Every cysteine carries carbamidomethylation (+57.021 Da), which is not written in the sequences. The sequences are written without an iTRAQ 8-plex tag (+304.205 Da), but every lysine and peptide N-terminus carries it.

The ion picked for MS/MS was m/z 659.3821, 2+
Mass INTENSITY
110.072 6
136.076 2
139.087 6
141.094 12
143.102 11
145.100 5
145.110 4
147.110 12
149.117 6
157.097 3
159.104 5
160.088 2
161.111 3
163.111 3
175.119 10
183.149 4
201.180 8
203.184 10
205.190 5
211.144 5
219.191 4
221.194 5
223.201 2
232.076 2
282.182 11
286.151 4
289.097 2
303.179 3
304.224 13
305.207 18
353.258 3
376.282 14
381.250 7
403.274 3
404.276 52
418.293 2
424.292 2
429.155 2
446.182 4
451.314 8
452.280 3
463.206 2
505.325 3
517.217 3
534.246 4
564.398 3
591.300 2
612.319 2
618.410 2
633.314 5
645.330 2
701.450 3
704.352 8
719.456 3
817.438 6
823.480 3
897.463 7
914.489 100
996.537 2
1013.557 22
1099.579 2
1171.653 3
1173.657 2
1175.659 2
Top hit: VPLAVACQR
ID confidence: confident, 99%
Could also be: none
Mods: only the fixed ones
Molecular formula: C50[13C]7H100N17[15N]O15S
Calculated mass: 1316.7541 Da
Error: -3.4 ppm
Share of listed intensity explained: 43%
Precursor neutral mass: 1316.750 Da
Ion assignments: y1 at 175.12, PL-CO internal at 183.15, PL internal at 211.14, AC internal at 232.08, PLA internal at 282.18, y2-NH3 at 286.15, CQ internal at 289.10, y2 at 303.18, a1 at 376.28, PLAV internal at 381.25, y3-NH3 at 446.18, y3 at 463.21, y4-NH3 at 517.22, y4 at 534.25, PLAVAC internal at 612.32, y5 at 633.31, y6 at 704.35, y7 at 817.44, y8-NH3 at 897.46, y8 at 914.49

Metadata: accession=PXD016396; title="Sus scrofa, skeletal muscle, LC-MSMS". Source organism: Sus scrofa domesticus. Conditions of this sample: run type: fraction series; strain: Duroc x Landrace x Large White crossbred; material: longissimus dorsi skeletal muscle; multiplexed diets: control (1.31% lysine), lysine deficiency (0.83% lysine), lysine rescue, pooled reference; fraction: 10. The digesting enzyme was trypsin. The instrument in this experiment was Orbitrap Fusion; ions were fragmented by HCD.